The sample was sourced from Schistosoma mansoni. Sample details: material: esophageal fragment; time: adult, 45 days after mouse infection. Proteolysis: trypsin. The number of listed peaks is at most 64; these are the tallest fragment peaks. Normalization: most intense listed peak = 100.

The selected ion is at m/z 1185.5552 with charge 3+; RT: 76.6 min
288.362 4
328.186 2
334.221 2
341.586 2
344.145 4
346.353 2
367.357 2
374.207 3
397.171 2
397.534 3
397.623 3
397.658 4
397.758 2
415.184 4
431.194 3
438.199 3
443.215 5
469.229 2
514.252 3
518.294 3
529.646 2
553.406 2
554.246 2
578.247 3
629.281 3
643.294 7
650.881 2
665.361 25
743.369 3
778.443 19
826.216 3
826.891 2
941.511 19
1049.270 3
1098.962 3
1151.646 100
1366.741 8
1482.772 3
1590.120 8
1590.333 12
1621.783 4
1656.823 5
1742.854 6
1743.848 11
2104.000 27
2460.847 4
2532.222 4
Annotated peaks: {"328.186": "internal LDV", "344.145": "internal DLD", "374.207": "internal PLY", "397.171": "b4-H2O", "415.184": "b4", "443.215": "internal DLDV", "514.252": "b5", "518.294": "y4", "643.294": "b6", "665.361": "y5", "778.443": "y6", "941.511": "y7", "1151.646": "y9", "1366.741": "y11", "1742.854": "y15", "1743.848": "y15 M+1", "2104.000": "y18"}
Match: ADLDVEVYPSTC[Carbamidomethyl]TPTYSSSDSQPLYIFTIER (prob. 90%)
Mods: carbamidomethylation on C12
Elemental formula: C157H236N36O56S
Calculated monoisotopic mass: 3553.6447 Da
Mass error: -0.3 ppm
Matched intensity: 71%
Cleavages seen: 11 of 30
Source protein: ER membrane protein complex subunit 1 (A0A3Q0KBM3)
Species: Schistosoma mansoni
Measured neutral mass: 3553.644 Da